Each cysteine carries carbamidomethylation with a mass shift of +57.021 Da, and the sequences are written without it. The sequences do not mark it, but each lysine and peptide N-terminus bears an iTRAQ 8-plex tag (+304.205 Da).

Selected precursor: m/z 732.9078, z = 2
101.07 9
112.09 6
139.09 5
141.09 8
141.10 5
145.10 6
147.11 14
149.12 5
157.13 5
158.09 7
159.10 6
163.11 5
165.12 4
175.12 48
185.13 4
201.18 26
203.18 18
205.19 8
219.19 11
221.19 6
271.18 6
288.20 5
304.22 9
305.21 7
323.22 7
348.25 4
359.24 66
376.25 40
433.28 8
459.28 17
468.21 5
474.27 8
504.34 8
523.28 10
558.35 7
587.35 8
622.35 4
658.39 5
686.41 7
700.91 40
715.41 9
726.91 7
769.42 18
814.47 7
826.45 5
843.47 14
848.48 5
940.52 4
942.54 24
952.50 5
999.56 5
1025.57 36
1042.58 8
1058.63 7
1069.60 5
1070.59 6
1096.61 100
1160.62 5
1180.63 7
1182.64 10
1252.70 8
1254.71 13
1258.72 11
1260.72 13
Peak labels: y1 (175.12) | y2 (288.20) | y3 (359.24) | y4 (474.27) | y5 (587.35) | y6 (715.41) | y7 (843.47) | y8 (942.54) | b1 (376.25) | b2 (523.28) | b3 (622.35) | y1-NH3 (158.09) | y2-NH3 (271.18) | y7-NH3 (826.45) | y9-CH4SO (1025.57) | b4-CH4SO (686.41) | b5-CH4SO (814.47) | b7-CH4SO (1042.58) | a1 (348.25) | parent-CH4SO²⁺ (700.91) | Imm-Q (101.07) | Imm-R-NH3 (112.09)
Leading candidate: AM(+15.99)VQQLDALR
Match probability: 99%
Cleavages seen: 9 of 9
Neutral mass: 1463.801 Da

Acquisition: Sampled organism(s): Capra hircus. Protease for the digest: trypsin. Data were collected on Q Exactive HF.